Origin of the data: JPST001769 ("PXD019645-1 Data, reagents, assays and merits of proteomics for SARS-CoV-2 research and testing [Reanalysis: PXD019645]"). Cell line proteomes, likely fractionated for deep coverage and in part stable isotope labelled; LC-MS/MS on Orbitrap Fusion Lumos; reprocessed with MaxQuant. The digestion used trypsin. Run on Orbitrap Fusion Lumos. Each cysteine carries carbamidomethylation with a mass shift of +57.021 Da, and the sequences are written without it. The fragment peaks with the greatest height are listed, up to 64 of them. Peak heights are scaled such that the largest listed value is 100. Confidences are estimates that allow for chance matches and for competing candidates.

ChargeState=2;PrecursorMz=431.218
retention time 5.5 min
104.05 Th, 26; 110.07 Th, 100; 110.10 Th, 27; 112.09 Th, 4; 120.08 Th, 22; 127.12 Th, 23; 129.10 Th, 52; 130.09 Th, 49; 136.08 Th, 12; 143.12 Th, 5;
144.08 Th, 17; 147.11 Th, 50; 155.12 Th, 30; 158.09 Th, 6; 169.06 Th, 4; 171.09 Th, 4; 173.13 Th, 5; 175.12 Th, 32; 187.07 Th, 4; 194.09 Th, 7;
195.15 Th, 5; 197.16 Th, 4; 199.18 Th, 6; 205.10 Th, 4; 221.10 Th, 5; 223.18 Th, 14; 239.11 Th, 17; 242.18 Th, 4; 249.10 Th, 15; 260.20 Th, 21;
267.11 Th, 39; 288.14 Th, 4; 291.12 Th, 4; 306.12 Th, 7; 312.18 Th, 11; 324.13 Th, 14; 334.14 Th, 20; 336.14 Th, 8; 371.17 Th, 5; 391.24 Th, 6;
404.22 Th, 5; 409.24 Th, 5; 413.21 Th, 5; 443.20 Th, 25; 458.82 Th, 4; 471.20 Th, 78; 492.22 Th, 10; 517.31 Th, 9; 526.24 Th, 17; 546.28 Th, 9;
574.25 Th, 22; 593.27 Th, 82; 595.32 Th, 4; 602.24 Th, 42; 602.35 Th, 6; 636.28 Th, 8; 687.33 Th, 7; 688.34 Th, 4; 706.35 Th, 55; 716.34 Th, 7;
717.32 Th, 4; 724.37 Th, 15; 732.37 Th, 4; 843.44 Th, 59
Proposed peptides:
1. HEGFMLK	confident, 99%
PTMs: none; Chemical formula: C39H60N10O10S; Calculated monoisotopic mass: 860.4215 Da; Precursor neutral mass: 860.421 Da; Residues whose order the peaks leave open: none
Ion assignments:
y1: 147.11
y2: 260.20
y3: 391.24
y5: 595.32
y6: 724.37
b2: 267.11
b3: 324.13
b4: 471.20
b5: 602.24
y1-18: 129.10
y1-17: 130.09
y2-18: 242.18
y6-18: 706.35
b2-18: 249.10
b3-18: 306.12
a2: 239.11
a4: 443.20
a5: 574.25
int EG-18: 169.06
int EG: 187.07
int GF: 205.10
int EGF: 334.14
int GFM: 336.14
imm M: 104.05
imm H: 110.07
imm F: 120.08